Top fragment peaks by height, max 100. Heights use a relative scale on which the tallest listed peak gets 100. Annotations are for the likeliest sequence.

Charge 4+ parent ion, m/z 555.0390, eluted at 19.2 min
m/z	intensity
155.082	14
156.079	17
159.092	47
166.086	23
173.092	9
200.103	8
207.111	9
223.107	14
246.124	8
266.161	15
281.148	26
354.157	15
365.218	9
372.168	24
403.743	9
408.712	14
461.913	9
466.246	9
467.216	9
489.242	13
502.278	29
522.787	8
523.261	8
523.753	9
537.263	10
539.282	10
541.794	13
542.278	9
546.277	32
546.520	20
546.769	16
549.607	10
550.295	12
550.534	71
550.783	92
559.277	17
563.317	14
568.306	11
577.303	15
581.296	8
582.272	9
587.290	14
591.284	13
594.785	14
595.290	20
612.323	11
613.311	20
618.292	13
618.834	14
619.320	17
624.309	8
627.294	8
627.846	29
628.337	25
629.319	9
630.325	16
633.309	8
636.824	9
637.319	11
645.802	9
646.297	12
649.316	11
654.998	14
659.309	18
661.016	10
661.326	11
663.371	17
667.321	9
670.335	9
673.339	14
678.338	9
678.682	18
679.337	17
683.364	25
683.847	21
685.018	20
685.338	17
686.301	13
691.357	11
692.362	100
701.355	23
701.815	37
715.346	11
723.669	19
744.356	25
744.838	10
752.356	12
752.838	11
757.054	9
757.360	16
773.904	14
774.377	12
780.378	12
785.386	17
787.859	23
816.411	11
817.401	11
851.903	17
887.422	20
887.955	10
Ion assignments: y1 at 166.086; y3 at 365.218; y4 at 502.278; y5 at 630.325; y6 at 816.411; y6^2 at 408.712; y8^2 at 523.753; y9^2 at 559.277; y12^2 at 752.838; b12^2 at 701.355; b16^3 at 661.016; y5-NH3 at 613.311; b9-H2O^2 at 541.794; b9-NH3^2 at 542.278; b11-H2O^2 at 627.846; b11-NH3^2 at 628.337; b12-H2O^2 at 692.362; b13-H2O^2 at 785.386; a2 at 173.092; prec-H2O^4 at 550.534; prec-NH3^4 at 550.783; immonium W at 159.092
Suggested sequence: EAKKKKEEEATEWQHKAF (almost certain, 99%)
Mods: none | Theoretical neutral mass: 2216.1226 Da | Precursor error: +1.9 ppm | Intensity explained: 36% | Cleavages seen: 9 of 17 | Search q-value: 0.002 | From protein: Radixin (RDX, P35241) | Position in protein: 433-450 | Precursor neutral mass: 2216.127 Da | Stretches of unproven order: E1-K6, T11-E12

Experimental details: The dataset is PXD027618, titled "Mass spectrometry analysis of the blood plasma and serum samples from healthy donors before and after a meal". The biological source of the sample is Homo sapiens. The sample: material: blood serum; clinical group: healthy; extract: endogenous peptides (below 10 kDa ultrafiltrate, C18 desalted). The experiment did not involve protease digestion of the sample. MS instrument: Q Exactive HF.